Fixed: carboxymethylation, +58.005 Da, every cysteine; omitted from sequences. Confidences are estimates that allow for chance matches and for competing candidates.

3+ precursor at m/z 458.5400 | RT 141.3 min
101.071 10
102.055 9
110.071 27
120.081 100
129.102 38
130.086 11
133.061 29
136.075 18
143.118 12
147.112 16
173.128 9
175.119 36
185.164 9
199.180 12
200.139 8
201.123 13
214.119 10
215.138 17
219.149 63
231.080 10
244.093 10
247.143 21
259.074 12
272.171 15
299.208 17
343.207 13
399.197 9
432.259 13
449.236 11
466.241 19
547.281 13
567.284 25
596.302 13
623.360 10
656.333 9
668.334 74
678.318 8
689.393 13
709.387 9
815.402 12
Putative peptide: DQPCYIFHHR (near certain, 99%)
Chemical formula: C61H84N18O17S
Neutral mass: 1372.598 Da
Residues the ladder does not order: D1-Q2, P3-Y5
Peaks accounted for:
101.071 10 immonium Q
102.055 9 ?
110.071 27 immonium H
120.081 100 immonium F
129.102 38 ?
130.086 11 ?
133.061 29 ?
136.075 18 immonium Y
143.118 12 ?
147.112 16 ?
173.128 9 ?
175.119 36 y(1)
185.164 9 ?
199.180 12 ?
200.139 8 ?
201.123 13 ?
214.119 10 ?
215.138 17 ?
219.149 63 ?
231.080 10 ?
244.093 10 b(2)
247.143 21 ?
259.074 12 ?
272.171 15 ?
299.208 17 ?
343.207 13 ?
399.197 9 ?
432.259 13 ?
449.236 11 y(3)
466.241 19 ?
547.281 13 ?
567.284 25 ?
596.302 13 y(4)
623.360 10 ?
656.333 9 ?
668.334 74 ?
678.318 8 ?
689.393 13 ?
709.387 9 y(5)
815.402 12 ?

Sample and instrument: The study covers Callithrix jacchus and Mus musculus. Digestion enzyme: trypsin. Instrument: Q Exactive HF-X; fragmentation: HCD.